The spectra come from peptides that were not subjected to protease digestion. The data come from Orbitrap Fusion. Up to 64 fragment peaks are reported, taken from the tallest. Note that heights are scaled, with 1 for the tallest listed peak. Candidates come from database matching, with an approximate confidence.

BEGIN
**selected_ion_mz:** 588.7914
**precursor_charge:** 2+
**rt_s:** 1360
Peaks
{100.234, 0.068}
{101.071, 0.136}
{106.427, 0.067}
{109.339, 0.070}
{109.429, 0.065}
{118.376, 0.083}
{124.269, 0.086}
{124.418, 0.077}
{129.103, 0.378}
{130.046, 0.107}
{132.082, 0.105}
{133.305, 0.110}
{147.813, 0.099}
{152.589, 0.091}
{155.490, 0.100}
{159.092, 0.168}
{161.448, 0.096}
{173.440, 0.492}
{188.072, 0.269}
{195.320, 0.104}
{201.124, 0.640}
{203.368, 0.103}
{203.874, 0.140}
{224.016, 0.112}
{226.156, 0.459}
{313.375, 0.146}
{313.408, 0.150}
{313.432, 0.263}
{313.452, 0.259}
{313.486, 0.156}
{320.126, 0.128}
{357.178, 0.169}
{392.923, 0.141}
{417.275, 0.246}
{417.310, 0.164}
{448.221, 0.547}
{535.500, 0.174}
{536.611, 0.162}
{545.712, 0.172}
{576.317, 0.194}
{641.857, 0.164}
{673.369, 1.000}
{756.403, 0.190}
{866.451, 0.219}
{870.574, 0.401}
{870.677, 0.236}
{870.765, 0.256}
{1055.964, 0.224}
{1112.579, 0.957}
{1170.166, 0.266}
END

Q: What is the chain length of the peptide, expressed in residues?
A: Peptide length = 9 residues.

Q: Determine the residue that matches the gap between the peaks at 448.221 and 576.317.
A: The difference is 128.096, which corresponds to lysine (K), residue mass 128.095.

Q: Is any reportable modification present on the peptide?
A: Yes, as follows: oxidation on M4.

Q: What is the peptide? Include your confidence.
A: VEQM[Oxidation]PKKDW (0.99)

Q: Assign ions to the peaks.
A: {"320.126": "y2+ +DW", "448.221": "y3+ +K", "576.317": "y4+ +K", "673.369": "y5+ +P", "357.178": "b3+ +VEQ", "756.403": "y6-CH4SO+", "201.124": "a2+", "101.071": "Q immonium", "159.092": "W immonium"}

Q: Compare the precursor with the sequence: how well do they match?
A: The computed m/z is 588.7895; the error is therefore +3.2 ppm.

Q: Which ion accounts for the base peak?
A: The annotation at m/z 673.369 is y5+, which stands for the last 5 residues (PKKDW), charge 1+.